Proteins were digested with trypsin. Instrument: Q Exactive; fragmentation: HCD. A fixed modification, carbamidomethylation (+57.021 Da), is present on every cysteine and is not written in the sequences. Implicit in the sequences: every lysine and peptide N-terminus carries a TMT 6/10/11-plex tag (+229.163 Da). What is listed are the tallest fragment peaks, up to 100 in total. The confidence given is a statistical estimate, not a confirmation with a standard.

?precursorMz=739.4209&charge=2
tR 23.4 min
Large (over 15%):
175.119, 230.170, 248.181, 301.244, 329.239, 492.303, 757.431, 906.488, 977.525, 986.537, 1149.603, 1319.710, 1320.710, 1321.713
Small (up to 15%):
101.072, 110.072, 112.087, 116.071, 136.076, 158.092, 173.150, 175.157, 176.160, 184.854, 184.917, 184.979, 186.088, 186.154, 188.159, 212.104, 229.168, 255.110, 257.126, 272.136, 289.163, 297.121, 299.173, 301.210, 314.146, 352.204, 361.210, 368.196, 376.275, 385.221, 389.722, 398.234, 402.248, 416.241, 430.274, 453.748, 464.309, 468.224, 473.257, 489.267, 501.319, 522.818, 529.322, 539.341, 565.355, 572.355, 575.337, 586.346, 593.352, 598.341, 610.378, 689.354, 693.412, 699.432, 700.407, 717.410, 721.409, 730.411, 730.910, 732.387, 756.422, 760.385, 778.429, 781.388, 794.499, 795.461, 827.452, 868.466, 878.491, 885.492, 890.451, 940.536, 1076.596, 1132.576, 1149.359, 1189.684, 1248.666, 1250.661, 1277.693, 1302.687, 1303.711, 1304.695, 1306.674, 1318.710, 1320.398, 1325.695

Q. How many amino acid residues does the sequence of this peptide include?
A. Its length is 11 residues.

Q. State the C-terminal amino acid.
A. That is arginine (R).

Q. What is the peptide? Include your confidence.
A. VYTQGQAVLNR
Match confidence: 99%

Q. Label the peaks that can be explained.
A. 101.072: imm Q; 112.087: imm R-NH3; 136.076: imm Y; 158.092: y1-NH3; 175.119: y1; 186.088: internal-QG; 230.170: cleaved tag; 257.126: internal-GQA; 272.136: y2-NH3; 289.163: y2; 299.173: internal-QAV; 301.244: a1; 314.146: internal-QGQ; 329.239: b1; 385.221: y3-NH3; 402.248: y3; 464.309: a2; 492.303: b2; 501.319: y4; 565.355: a3; 572.355: y5; 575.337: b3-H2O; 593.352: b3; 693.412: a4; 700.407: y6; 721.409: b4; 730.411: parent-H2O(2+); 730.910: parent-NH3(2+); 757.431: y7; 778.429: b5; 868.466: y8-NH3; 878.491: a6; 885.492: y8; 906.488: b6; 977.525: b7; 986.537: y9; 1076.596: b8; 1132.576: y10-NH3; 1149.603: y10; 1189.684: b9; 1303.711: b10

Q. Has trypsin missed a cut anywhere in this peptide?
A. No missed cleavages.

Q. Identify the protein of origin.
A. Aminopeptidase B (RNPEP, Q9H4A4), residues 166 to 176.

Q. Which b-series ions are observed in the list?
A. b1, b2, b3, b4, b5, b6, b7, b8, b9 and b10.